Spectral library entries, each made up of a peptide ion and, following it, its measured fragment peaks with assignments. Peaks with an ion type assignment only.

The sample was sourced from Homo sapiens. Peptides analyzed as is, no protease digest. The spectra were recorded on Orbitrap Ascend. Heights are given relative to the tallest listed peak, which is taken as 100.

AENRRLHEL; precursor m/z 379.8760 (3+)
110.0713 18 imm(H)
132.1021 5 y1+
173.0921 4 a2+
243.1342 15 y2-H2O+
313.1832 3 y7+++
370.7142 3 b6++
430.2387 2 b7-H2O++
469.2713 3 y7++
610.3044 2 b5-NH3+
627.3332 11 b5+
723.3894 7 b6-NH3+
740.4192 5 b6+
849.4800 99 a7+
860.4522 8 b7-NH3+
877.4753 100 b7+
978.5242 31 a8+
989.4951 5 b8-NH3+
1006.5184 30 b8+
1066.5746 12 y8+
1137.6118 11 p+
Certainty: very high